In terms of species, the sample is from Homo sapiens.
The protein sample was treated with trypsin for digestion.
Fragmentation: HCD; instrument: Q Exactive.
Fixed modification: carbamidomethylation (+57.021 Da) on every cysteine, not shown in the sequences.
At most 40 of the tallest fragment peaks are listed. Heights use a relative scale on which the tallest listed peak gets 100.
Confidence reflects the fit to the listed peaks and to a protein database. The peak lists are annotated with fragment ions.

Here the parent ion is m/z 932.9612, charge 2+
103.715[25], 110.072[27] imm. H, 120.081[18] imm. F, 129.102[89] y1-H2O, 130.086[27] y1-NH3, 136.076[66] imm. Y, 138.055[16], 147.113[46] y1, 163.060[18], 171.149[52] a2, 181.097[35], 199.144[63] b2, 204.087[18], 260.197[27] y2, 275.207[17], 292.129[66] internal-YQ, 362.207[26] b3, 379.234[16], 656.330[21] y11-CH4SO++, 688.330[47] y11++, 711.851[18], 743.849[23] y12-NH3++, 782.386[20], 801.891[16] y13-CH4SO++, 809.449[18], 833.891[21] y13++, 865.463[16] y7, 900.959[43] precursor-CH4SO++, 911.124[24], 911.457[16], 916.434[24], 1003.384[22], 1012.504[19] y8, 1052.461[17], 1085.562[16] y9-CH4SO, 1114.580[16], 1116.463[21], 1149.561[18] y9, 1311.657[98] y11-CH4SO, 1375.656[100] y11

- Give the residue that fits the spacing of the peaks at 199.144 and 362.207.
  The match is tyrosine (Y): gap 163.063, residue mass 163.063.

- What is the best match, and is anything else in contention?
  #1 VVYQPEHM(ox)SFEELLK	99%

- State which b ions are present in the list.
  b2 and b3.

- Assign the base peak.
  m/z 1375.656 is identified as y11, representing the last 11 residues (PEHMSFEELLK), charge 1+.

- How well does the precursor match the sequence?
  The error is +0.1 ppm relative to the theoretical m/z of 932.9611.